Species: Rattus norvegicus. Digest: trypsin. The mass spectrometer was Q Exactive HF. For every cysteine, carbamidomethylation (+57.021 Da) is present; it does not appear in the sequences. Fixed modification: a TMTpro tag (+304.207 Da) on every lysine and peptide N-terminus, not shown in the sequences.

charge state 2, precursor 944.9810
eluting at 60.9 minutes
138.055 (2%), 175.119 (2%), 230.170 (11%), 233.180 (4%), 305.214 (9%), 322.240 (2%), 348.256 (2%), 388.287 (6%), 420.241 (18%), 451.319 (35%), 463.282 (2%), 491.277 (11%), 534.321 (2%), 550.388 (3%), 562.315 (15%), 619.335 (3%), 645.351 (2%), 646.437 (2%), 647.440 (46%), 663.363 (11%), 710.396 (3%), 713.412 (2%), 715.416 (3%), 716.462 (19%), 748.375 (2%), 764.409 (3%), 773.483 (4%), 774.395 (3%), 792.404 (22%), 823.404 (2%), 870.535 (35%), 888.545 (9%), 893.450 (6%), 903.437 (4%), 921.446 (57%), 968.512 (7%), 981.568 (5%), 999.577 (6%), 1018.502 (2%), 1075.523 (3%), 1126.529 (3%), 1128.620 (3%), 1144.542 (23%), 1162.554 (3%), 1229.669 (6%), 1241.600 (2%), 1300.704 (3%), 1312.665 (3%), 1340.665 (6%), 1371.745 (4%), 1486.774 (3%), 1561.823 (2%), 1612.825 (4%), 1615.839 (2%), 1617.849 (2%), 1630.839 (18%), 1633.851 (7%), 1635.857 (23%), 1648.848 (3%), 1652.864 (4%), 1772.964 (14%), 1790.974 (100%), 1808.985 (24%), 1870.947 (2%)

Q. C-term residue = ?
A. Lysine [K].

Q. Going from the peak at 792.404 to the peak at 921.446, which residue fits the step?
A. It works out to 129.042, which fits glutamate (E) (residue mass 129.043).

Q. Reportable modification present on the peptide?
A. Yes. Mods: phosphorylation on S9.

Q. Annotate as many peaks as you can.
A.
mz,ion
451.319,y1
550.388,y2
647.440,y3
968.512,y6
420.241,b1
491.277,b2
562.315,b3
663.363,b4
792.404,b5
921.446,b6
1018.502,b7
1075.523,b8
716.462,y4-H3PO4
773.483,y5-H3PO4
870.535,y6-H3PO4
999.577,y7-H3PO4
1128.620,y8-H3PO4
1229.669,y9-H3PO4
1300.704,y10-H3PO4
1371.745,y11-H3PO4
645.351,b4-H2O
774.395,b5-H2O
903.437,b6-H2O
1144.542,b9-H3PO4
1241.600,b10-H3PO4
1340.665,b11-H3PO4
463.282,a2
534.321,a3
764.409,a5
893.450,a6
305.214,tag ion

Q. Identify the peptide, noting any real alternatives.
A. DAATEEPGS[Phospho]PVK (0.99)

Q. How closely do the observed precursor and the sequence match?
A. Against the calculated m/z of 944.9811, the error is -0.1 ppm.

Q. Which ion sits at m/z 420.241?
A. At m/z 420.241: b1, corresponding to the first residue (D), charge 1+.

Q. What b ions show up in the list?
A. b1, b2, b3, b4, b5, b6, b7 and b8.